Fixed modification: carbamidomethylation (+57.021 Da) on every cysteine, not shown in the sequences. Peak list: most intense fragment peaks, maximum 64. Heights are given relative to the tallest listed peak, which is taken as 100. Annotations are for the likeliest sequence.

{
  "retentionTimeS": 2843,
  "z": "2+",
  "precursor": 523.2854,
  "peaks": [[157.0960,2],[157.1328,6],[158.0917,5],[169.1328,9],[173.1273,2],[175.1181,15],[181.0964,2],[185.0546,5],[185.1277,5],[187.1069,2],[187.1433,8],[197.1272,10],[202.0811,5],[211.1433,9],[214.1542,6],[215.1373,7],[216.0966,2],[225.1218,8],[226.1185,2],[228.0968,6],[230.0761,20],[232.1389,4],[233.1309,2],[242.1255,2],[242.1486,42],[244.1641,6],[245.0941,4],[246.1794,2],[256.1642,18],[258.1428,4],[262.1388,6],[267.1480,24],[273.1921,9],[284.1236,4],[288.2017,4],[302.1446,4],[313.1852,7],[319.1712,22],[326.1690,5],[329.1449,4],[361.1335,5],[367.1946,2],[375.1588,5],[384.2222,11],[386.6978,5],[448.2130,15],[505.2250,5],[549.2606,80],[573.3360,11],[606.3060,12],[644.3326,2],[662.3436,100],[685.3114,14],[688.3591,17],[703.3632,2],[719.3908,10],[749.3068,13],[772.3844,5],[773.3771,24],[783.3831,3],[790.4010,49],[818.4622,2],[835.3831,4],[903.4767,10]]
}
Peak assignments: 157.1328 is AL-CO internal, 158.0917 is y1-NH3+, 175.1181 is y1+, 185.1277 is AL internal, 187.1433 is IT-CO internal, 197.1272 is IT-H2O internal, 214.1542 is LQ-CO internal, 215.1373 is IT internal, 232.1389 is y2+, 242.1486 is LQ internal, 256.1642 is b3+, 302.1446 is y3-NH3+, 313.1852 is ALQ internal, 319.1712 is y3+, 367.1946 is b4-NH3+, 384.2222 is b4+, 386.6978 is y7-H2O++, 448.2130 is y4+, 549.2606 is y5+, 644.3326 is y6-H2O+, 662.3436 is y6+, 772.3844 is y7-H2O+, 773.3771 is y7-NH3+, 790.4010 is y7+, 903.4767 is y8+
Putative peptide: AALQITESGR
Estimated confidence: 99%
PTMs: none | Formula: C43H76N14O16 | Error: -0.1 ppm | Intensity explained: 64% | Cleavages seen: 8 of 9 | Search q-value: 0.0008 | Order not shown by the fragments: none

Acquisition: Digest: trypsin. Instrument | Q Exactive.